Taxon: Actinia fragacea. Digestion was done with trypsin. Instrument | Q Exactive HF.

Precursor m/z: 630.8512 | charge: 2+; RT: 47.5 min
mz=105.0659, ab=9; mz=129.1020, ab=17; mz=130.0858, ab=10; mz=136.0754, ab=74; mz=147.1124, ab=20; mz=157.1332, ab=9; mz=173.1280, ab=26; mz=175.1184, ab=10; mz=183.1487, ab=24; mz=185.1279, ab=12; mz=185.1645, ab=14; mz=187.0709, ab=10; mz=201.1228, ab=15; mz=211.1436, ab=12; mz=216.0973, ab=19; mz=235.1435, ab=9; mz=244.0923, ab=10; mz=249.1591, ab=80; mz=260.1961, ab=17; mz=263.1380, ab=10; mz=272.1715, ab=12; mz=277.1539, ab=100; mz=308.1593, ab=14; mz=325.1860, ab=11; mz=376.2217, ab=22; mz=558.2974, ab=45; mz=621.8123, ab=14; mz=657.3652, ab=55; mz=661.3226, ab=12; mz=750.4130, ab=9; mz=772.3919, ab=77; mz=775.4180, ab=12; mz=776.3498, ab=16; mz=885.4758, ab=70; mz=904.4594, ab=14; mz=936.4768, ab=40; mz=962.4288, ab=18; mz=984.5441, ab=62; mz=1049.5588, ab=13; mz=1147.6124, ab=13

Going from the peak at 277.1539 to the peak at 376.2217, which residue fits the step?
The gap equals 99.0678 and corresponds to valine (V), which has a residue mass of 99.0684.

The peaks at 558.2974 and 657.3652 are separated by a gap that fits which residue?
The spacing comes out at 99.0678. That corresponds to valine (V), residue mass 99.0684.

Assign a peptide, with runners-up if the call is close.
IYVIDVGTQPR
Assignment confidence: 99%

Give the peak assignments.
immonium Y 136.0754; y1 175.1184; internal YV-CO 235.1435; a2 249.1591; internal YV 263.1380; y2 272.1715; b2 277.1539; b3 376.2217; y5 558.2974; y6 657.3652; y7 772.3919; y8 885.4758; y9 984.5441; y10 1147.6124

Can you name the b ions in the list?
b2 and b3.